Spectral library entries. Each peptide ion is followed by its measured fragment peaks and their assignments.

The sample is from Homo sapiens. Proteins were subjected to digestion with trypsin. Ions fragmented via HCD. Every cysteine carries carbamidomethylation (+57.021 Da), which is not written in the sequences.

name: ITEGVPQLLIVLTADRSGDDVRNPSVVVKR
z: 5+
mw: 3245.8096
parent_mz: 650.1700
MZ: [226.119,226.153,227.176,231.097,239.150,240.134,242.151,251.068,258.146,260.197,286.141,288.119,288.204,326.171,339.203,353.219,359.193,369.178,369.261,385.246,387.188,400.248,401.203,402.282,407.265,424.292,452.288,472.278,482.262,500.271,501.352,531.215,561.979,562.313,565.373,567.277,577.363,595.357,597.296,631.307,634.881,635.373,657.680,664.442,674.374,683.391,683.639,687.647,687.896,688.145,695.376,707.372,724.391,725.383,728.402,728.858,739.209,739.396,753.404,766.097,766.755,777.386,777.859,778.356,784.512,789.403,797.926,803.793,807.419,809.453,818.333,838.460,841.488,844.376,878.498,878.834,882.466,884.173,898.548,908.522,909.526,911.189,915.463,916.527,931.417,979.603,995.470,1030.486,1061.579,1132.521,1143.576,1144.562,1239.204,1256.646,1369.741,1479.799,1480.826,1497.785,1594.828,1595.854]
rel: [0.52,0.02,0.05,0.15,0.02,0.06,0.02,0.02,0.02,0.04,0.09,0.27,0.02,0.07,0.31,0.02,0.17,0.05,0.05,0.05,0.14,0.06,0.07,0.06,0.02,0.05,0.12,0.10,0.08,0.09,0.05,0.02,0.02,0.04,0.06,0.03,1.00,0.11,0.07,0.06,0.10,0.02,0.07,0.02,0.02,0.05,0.09,0.21,0.36,0.25,0.11,0.02,0.09,0.09,0.23,0.02,0.04,0.02,0.02,0.23,0.09,0.02,0.02,0.05,0.08,0.02,0.04,0.23,0.02,0.41,0.06,0.06,0.35,0.02,0.05,0.08,0.02,0.09,0.06,0.11,0.11,0.04,0.02,0.31,0.07,0.04,0.06,0.11,0.02,0.05,0.11,0.06,0.02,0.09,0.09,0.02,0.02,0.05,0.08,0.04]
assignment: [null,null,null,null,null,null,null,null,null,null,"internal EGV","internal TEG",null,"b3-H2O","internal PQL",null,null,null,null,"y10(3+)","internal TEGV",null,"b4","y3",null,null,"internal PQLL","a5","b5-H2O","b5","y4",null,"y15(3+)","y15(3+) M+1","internal PQLLI",null,"y10(2+)",null,null,null,"y11(2+)",null,"y18(3+)","internal PQLLIV",null,"y12-H2O(2+)",null,null,null,null,"y19(3+)","b7-H2O",null,"b7","y20(3+)",null,null,null,null,"y21(3+)",null,null,null,null,"y7",null,null,"y22(3+)",null,null,null,"b8","y23(3+)",null,null,null,null,"y24(3+)","y8",null,null,null,null,"y25(3+)",null,null,null,null,null,null,null,null,null,null,null,null,null,null,null,null]
Chance of being right: 0.99

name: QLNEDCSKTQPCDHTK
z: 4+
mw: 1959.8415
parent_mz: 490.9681
MZ: [136.075,141.065,147.112,159.076,169.133,173.091,181.060,181.138,191.117,196.143,197.128,198.123,199.070,214.154,216.097,216.133,220.074,224.138,225.122,226.082,227.065,230.112,239.112,242.149,244.092,248.159,253.092,257.123,262.150,262.820,274.931,276.063,294.143,306.070,307.272,325.064,333.185,338.180,339.165,354.140,356.153,359.117,367.206,370.162,379.167,380.164,383.270,385.218,400.834,403.709,413.121,418.326,422.280,430.844,434.681,439.229,442.524,448.860,458.191,465.200,467.195,467.224,482.178,482.458,496.248,498.712,500.244,510.175,514.171,530.224,532.268,538.243,556.894,569.926,582.249,593.208,599.274,609.333,611.221,613.204,629.232,636.301,642.265,643.265,660.274,680.367,707.334,721.294,738.299,739.315,757.324,767.401,799.316,824.420,850.351,867.372,868.358,961.488,986.429,1381.226]
rel: [0.05,0.05,0.12,0.14,0.03,0.04,0.06,0.05,0.03,0.24,1.00,0.04,0.05,0.17,0.16,0.18,0.03,0.12,0.14,0.10,0.04,0.03,0.07,0.03,0.16,0.19,0.05,0.03,0.03,0.03,0.05,0.03,0.04,0.04,0.03,0.03,0.05,0.19,0.12,0.03,0.04,0.03,0.14,0.07,0.33,0.03,0.03,0.32,0.03,0.04,0.04,0.04,0.06,0.04,0.05,0.05,0.03,0.10,0.04,0.04,0.05,0.16,0.05,0.05,0.23,0.10,0.20,0.06,0.04,0.04,0.04,0.04,0.03,0.04,0.15,0.05,0.05,0.21,0.05,0.04,0.05,0.05,0.04,0.04,0.20,0.28,0.05,0.04,0.04,0.27,0.97,0.13,0.04,0.60,0.05,0.05,0.06,0.04,0.14,0.05]
assignment: [null,null,"y1",null,null,null,null,null,null,null,null,"internal SK-H2O",null,"a2","internal NE-CO","internal SK",null,"b2-H2O","b2-NH3","internal NE-H2O",null,"internal TQ","internal HT","b2","internal NE","y2","internal DH",null,null,null,null,"internal DC",null,null,null,null,null,"b3-H2O","b3-NH3","internal DHT",null,"internal NED","y3-H2O","y6-H2O(2+)","y6(2+)",null,null,"y3",null,null,"internal CDH",null,null,null,"y7-NH3(2+)",null,null,null,null,null,null,"b4-H2O",null,null,null,null,"y4","internal PCDH","internal CDHT","b9-NH3(2+)",null,null,null,null,"b5-H2O",null,null,null,"internal PCDHT",null,null,null,"y5-H2O",null,"y5",null,null,null,null,"y6-H2O","y6",null,null,null,null,"y7-H2O","y7-NH3",null,"y8",null]
Chance of being right: 0.99

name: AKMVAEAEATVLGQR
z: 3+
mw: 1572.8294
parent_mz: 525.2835
MZ: [129.102,155.082,155.118,158.092,171.113,173.092,173.128,175.119,183.076,183.112,185.165,186.087,200.139,201.087,201.123,203.121,213.160,215.139,231.116,237.144,254.150,266.113,272.124,284.124,286.151,299.208,302.157,303.178,304.160,312.118,313.170,325.161,326.140,331.179,337.189,343.171,355.161,360.199,371.192,383.196,387.206,401.166,430.248,431.194,433.204,454.234,456.257,473.283,474.207,479.245,487.270,492.747,493.241,501.286,502.227,519.277,528.282,532.272,559.292,563.797,567.308,572.352,602.295,612.317,630.328,631.344,633.321,656.367,673.399,683.356,701.365,703.361,726.425,728.396,743.405,744.437,746.406,802.403,812.402,830.407,832.402,855.468,857.439,873.469,875.437,883.447,884.434,885.424,901.445,903.439,913.446,926.506,927.497,943.498,984.481,1002.492,1026.524,1083.549,1101.556,1126.580]
rel: [0.21,0.02,0.02,0.01,0.02,0.04,0.07,0.12,0.01,0.01,0.03,0.02,0.09,0.11,0.04,0.03,0.01,0.02,0.02,0.01,0.02,0.01,0.06,0.02,0.01,0.01,0.02,0.04,0.06,0.01,0.01,0.04,0.02,0.02,0.02,0.03,0.03,0.88,0.01,0.02,0.03,0.02,0.07,0.02,0.10,0.02,0.04,1.00,0.01,0.01,0.01,0.02,0.02,0.04,0.02,0.02,0.03,0.11,0.02,0.01,0.01,0.25,0.08,0.02,0.08,0.02,0.16,0.01,0.18,0.02,0.10,0.01,0.05,0.02,0.01,0.08,0.06,0.02,0.02,0.16,0.01,0.03,0.03,0.02,0.02,0.01,0.01,0.01,0.05,0.02,0.01,0.03,0.01,0.01,0.11,0.06,0.01,0.03,0.03,0.02]
assignment: [null,"internal AT-H2O",null,"y1-NH3","internal VA","internal AT","internal TV-CO","y1","internal AE-H2O","b2-NH3","internal VL-CO","internal GQ","b2","internal AE","internal TV","internal MV-CO","internal VL",null,"internal MV","y4(2+)",null,null,"internal AEA",null,"y2-NH3",null,null,"y2",null,null,"b3-H2O",null,null,"b3",null,"y3-NH3",null,"y3","internal VAEA",null,null,"internal AEAE","b4","internal MVAE",null,null,"y4-NH3","y4",null,null,null,"b10-H2O(2+)","b10-NH3(2+)","b5",null,"precursor-H2O(3+)","y10-H2O(2+)",null,null,"y11-H2O(2+)",null,"y5",null,"b6-H2O","b6",null,null,"y6-NH3","y6","b7-H2O","b7",null,"y7-H2O",null,null,"y7",null,null,"b8-H2O","b8",null,"y8-H2O",null,null,null,null,null,null,"b9",null,null,"y9-H2O","y9-NH3",null,"b10-H2O","b10",null,"b11-H2O","b11","y11-H2O"]
Chance of being right: 0.95

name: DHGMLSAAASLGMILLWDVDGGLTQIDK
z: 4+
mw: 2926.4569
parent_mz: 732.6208
MZ: [117.058,120.081,129.102,130.065,130.086,136.076,143.118,147.113,159.092,171.113,175.119,183.055,201.123,212.102,225.159,230.113,232.141,233.165,235.144,240.097,242.150,244.166,249.160,260.197,262.138,263.139,270.181,277.155,284.008,302.152,303.176,313.024,333.192,345.217,373.212,375.221,390.209,398.252,405.253,427.694,433.246,462.201,462.710,509.990,518.332,537.280,546.330,554.239,556.264,560.326,588.304,604.330,631.354,634.318,648.312,665.331,686.344,702.386,712.306,723.381,745.324,746.323,750.842,752.320,764.406,774.436,776.869,783.342,785.371,785.869,789.423,806.861,815.365,824.383,831.452,854.386,875.425,880.415,880.929,881.419,884.424,888.493,889.494,893.446,923.410,946.482,959.522,962.448,992.532,1016.571,1030.565,1045.561,1046.532,1111.525,1160.564,1201.448,1202.476,1242.551,1346.649,2369.000]
rel: [0.20,0.33,0.20,0.69,0.08,0.52,0.63,0.23,0.24,0.65,0.09,0.07,0.07,0.09,0.28,0.08,0.07,0.07,0.17,0.10,0.18,0.08,0.37,0.08,0.08,0.30,1.00,0.07,0.20,0.24,0.07,0.35,0.73,0.11,0.21,0.10,0.17,0.07,0.07,0.09,0.44,0.09,0.08,0.10,0.16,0.28,0.11,0.07,0.10,0.07,0.08,0.20,0.08,0.07,0.08,0.34,0.11,0.08,0.18,0.19,0.07,0.11,0.09,0.09,0.19,0.09,0.08,0.24,0.08,0.18,0.53,0.10,0.41,0.09,0.35,0.26,0.07,0.06,0.14,0.07,0.06,0.10,0.20,0.28,0.25,0.43,0.18,0.08,0.09,0.08,0.09,0.07,0.06,0.20,0.16,0.09,0.08,0.09,0.08,0.07]
assignment: [null,null,"y1-H2O",null,"y1-NH3",null,null,"y1","imm W",null,null,null,null,"internal SAA-H2O",null,"internal SAA",null,null,null,null,null,null,null,null,"y2",null,null,null,null,"internal GML",null,null,null,null,null,"y3",null,null,null,"b9(2+)",null,"b10-H2O(2+)",null,null,null,null,null,"b5","b12(2+)",null,null,"y5",null,null,null,"y12-NH3(2+)",null,null,"b7",null,null,null,null,null,null,"y7",null,"b8",null,null,null,null,null,null,"y8","b9",null,null,null,null,null,null,null,null,"b10-H2O","y9",null,null,null,null,null,"y10",null,"b12","y11",null,null,"b13","y12",null]
Chance of being right: 0.99